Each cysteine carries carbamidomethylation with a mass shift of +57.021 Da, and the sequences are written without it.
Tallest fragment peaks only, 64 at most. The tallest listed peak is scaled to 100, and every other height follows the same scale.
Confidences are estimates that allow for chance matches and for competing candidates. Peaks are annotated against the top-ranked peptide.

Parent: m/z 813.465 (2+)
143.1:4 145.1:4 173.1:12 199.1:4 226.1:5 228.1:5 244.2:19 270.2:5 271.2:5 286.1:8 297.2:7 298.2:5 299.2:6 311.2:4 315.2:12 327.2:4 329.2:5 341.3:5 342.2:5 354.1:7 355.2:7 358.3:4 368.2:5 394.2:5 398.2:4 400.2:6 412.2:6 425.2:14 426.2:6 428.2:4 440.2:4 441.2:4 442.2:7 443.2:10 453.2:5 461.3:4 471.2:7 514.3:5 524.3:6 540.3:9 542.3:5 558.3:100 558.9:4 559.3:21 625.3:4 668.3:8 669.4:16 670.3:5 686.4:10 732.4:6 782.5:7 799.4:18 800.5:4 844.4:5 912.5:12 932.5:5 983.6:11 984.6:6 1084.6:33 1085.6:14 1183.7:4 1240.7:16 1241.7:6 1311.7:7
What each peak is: 461.3 (y5) | 558.3 (y6) | 686.4 (y7) | 799.4 (y8) | 912.5 (y9) | 983.6 (y10) | 1084.6 (y11) | 1183.7 (y12) | 1240.7 (y13) | 1311.7 (y14) | 173.1 (b2) | 244.2 (b3) | 315.2 (b4) | 443.2 (b6) | 542.3 (b7) | 329.2 (y3-H2O) | 540.3 (y6-H2O) | 668.3 (y7-H2O) | 669.4 (y7-NH3) | 782.5 (y8-NH3) | 226.1 (b3-H2O) | 297.2 (b4-H2O) | 368.2 (b5-H2O) | 425.2 (b6-H2O) | 524.3 (b7-H2O) | 625.3 (b8-H2O) | 145.1 (a2) | 358.3 (a5) | 514.3 (a7) | 670.3 (y7-NH3+i) | 800.5 (y8+i) | 984.6 (y10+i) | 1085.6 (y11+i) | 1241.7 (y13+i)
Candidate: TAAAAGVTAIIQPGGSLK - 0.99
Modifications: none
Formula: C71H124N20O23
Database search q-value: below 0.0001
Measured neutral mass: 1624.915 Da
Order taken from the database: T1-A2, G14-K18

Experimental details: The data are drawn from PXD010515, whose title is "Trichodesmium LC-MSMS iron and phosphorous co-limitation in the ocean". Sample species: Trichodesmium erythraeum IMS101. Conditions of this sample: strain: IMS101. Digestion of the proteins employed trypsin. Measured on Orbitrap Fusion. Low-resolution MS/MS; allow 0.5 m/z on fragment masses.